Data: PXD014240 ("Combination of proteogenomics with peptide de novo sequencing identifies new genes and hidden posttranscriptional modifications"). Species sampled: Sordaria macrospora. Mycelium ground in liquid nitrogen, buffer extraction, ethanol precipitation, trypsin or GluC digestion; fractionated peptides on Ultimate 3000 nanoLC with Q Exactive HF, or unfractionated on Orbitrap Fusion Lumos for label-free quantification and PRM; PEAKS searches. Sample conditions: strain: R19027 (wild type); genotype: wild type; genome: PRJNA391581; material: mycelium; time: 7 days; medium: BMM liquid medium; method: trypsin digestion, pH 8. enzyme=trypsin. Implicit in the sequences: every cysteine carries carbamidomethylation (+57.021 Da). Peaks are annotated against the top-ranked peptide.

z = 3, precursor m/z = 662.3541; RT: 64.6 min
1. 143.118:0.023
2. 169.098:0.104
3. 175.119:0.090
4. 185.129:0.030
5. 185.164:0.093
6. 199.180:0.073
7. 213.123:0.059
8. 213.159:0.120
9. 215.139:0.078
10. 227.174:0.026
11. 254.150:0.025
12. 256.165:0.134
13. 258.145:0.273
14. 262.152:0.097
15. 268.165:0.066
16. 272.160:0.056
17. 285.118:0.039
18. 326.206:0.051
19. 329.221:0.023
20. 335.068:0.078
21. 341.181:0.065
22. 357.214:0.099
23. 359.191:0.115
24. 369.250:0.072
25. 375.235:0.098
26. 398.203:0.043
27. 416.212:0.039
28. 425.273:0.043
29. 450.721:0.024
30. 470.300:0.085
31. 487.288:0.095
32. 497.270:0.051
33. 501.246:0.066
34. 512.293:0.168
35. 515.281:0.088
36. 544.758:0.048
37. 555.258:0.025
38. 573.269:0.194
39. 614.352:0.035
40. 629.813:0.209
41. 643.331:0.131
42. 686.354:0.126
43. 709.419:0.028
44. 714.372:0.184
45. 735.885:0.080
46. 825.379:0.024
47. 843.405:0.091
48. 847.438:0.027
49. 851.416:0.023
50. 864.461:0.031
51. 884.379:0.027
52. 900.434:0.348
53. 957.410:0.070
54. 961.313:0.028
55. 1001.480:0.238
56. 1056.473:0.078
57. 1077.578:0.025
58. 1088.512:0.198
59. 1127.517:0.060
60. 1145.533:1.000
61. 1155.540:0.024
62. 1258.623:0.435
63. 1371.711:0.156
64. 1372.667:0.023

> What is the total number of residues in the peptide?
20 residues.

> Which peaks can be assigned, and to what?
y1 = 175.119, int. VL-CO = 185.164, int. LL-CO = 199.180, int. VL = 213.159, int. IT = 215.139, int. LL = 227.174, int. GIT-H2O = 254.150, int. GVV = 256.165, b3 = 258.145, y2 = 262.152, int. GIT = 272.160, b4-H2O = 341.181, int. TGVV = 357.214, b4 = 359.191, int. GVVL = 369.250, y3 = 375.235, b5-H2O = 398.203, b5 = 416.212, y8++ = 450.721, a6 = 487.288, b6-H2O = 497.270, y9++ = 501.246, y4 = 512.293, b6 = 515.281, y10++ = 544.758, y11++ = 573.269, b7 = 614.352, y12++ = 629.813, y5 = 643.331, y13++ = 686.354, b8-H2O = 709.419, y6 = 714.372, y14++ = 735.885, y7 = 843.405, y17++ = 864.461, y8 = 900.434, y9 = 1001.480, y10 = 1088.512, y11-H2O = 1127.517, y11 = 1145.533, y12 = 1258.623, y13 = 1371.711

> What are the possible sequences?
- SGITGVVLLGSTGEAMHLSR [almost certain]